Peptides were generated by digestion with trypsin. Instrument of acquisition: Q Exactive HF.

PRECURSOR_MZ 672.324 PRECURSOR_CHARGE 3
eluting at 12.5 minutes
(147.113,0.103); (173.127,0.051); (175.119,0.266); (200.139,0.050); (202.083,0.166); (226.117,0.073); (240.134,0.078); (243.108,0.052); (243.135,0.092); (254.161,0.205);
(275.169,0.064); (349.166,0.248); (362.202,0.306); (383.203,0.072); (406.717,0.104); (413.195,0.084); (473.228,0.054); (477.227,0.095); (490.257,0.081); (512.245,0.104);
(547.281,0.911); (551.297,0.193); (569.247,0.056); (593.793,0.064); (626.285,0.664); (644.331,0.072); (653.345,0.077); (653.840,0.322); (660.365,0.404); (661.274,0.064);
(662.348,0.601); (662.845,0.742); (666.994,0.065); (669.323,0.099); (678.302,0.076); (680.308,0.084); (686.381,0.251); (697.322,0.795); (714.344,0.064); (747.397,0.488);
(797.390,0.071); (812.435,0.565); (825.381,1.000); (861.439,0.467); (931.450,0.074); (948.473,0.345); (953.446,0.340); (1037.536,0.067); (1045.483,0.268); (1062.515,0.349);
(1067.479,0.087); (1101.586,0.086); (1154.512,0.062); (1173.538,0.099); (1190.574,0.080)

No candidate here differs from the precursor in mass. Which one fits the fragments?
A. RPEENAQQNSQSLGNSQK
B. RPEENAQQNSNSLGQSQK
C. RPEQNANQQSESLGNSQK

B, namely RPEENAQQNSNSLGQSQK. The number of matched b and y ions is 19 for A, 24 for B and 5 for C.

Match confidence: 99%
Peak labels:
y1+ 147.113
int NS 202.083
int QN 243.108
b2+ 254.161
y2+ 275.169
b6++ 349.166
y3+ 362.202
b3+ 383.203
b7++ 413.195
b8++ 477.227
y4+ 490.257
b4+ 512.245
y5+ 547.281
b10-NH3++ 569.247
b5+ 626.285
y6+ 660.365
b12++ 678.302
b6+ 697.322
y7+ 747.397
a7+ 797.390
b7+ 825.381
y8+ 861.439
y9-NH3+ 931.450
y9+ 948.473
b8+ 953.446
y10-NH3+ 1045.483
y10+ 1062.515
b9+ 1067.479
b10+ 1154.512
y11-NH3+ 1173.538
y11+ 1190.574